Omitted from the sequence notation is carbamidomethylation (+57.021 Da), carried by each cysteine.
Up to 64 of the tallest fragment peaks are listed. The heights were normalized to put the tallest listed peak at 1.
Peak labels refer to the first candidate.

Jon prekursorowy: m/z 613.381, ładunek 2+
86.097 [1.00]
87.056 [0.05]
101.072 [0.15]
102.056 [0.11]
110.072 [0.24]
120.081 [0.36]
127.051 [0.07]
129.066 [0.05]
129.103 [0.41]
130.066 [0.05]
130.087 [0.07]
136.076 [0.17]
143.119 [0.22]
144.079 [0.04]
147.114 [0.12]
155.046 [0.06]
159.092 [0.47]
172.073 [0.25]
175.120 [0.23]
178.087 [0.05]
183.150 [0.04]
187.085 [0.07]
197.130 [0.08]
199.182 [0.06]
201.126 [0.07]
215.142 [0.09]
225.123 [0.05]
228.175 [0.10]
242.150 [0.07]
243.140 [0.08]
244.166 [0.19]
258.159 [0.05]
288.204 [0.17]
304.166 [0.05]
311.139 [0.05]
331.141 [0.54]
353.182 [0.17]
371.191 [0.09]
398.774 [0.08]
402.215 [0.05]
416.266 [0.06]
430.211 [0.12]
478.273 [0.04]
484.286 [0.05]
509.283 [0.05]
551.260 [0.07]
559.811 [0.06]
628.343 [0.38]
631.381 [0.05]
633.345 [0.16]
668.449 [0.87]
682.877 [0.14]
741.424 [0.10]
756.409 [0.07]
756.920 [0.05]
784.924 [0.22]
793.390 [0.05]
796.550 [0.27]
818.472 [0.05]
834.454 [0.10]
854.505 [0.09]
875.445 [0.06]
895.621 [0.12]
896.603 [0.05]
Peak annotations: y(1) at 175.120; y(6) at 668.449; y(7) at 796.550; y(7)^2 at 398.774; y(8) at 895.621; b(3) at 331.141; b(4) at 430.211; b(2)-H2O at 127.051; a(4) at 402.215; imm(L/I) at 86.097; imm(W) at 159.092
ID: SGWVKPIIIGR
Estimated confidence: possible
Lower-ranked matches: none in contention
Measured neutral mass: 1224.747 Da

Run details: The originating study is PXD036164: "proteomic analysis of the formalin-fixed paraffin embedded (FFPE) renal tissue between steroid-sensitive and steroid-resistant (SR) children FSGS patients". Taxon: Homo sapiens. Sample conditions: material: kidney biopsy, formalin-fixed paraffin-embedded; clinical group: focal segmental glomerulosclerosis (children). The digesting enzyme was trypsin. Spectra were acquired by HCD fragmentation; the instrument was Q Exactive HF.